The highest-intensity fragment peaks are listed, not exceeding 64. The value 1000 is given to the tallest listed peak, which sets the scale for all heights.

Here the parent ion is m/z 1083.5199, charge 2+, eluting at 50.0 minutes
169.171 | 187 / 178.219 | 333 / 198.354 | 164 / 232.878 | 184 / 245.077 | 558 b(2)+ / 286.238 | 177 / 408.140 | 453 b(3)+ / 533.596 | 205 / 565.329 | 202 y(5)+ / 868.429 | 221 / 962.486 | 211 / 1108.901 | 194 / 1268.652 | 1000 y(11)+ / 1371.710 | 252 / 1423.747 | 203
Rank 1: DEYFELTPIENSYASFLK 0.60
Measured neutral mass: 2165.025 Da

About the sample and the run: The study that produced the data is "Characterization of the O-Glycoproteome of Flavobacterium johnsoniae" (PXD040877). Derived from Flavobacterium johnsoniae UW101. Experimental condition: strain: UW101; extract: SDS-PAGE gel bands, trypsin digest. Proteins were subjected to digestion with trypsin. Instrument = Orbitrap Fusion Lumos.